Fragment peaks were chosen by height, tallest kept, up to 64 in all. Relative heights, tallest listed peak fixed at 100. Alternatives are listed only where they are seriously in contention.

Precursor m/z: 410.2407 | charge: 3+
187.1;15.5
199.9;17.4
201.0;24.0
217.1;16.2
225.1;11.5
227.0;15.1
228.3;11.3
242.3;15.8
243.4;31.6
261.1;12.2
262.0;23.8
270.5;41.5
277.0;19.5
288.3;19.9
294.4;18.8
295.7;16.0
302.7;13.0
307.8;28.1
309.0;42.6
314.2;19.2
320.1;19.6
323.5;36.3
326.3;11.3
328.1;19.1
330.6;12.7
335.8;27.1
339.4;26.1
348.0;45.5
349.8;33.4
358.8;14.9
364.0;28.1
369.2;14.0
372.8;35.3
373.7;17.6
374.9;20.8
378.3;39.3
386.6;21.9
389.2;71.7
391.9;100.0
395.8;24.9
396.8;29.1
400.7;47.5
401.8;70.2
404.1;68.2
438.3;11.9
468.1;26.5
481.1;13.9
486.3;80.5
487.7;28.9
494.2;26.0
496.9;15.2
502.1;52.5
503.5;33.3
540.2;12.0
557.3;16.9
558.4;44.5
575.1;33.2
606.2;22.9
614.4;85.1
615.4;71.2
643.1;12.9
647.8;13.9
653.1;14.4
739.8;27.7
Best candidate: KLMLQEPLEK
Confidence: 75%
Also possible: nothing close
Peaks accounted for:
- 187.1: b3^2
- 307.8: b5^2
- 389.2: y3
- 486.3: y4 or b4
- 614.4: b5

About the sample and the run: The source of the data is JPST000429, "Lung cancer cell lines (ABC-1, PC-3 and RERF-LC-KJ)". Source species: Homo sapiens. Sample conditions: strain: ABC-1; material: cells; health: lung adenocarcinoma. Cleavage enzyme: trypsin. Acquisition: CID on LTQ Orbitrap. Fragment tolerance: 0.5 m/z.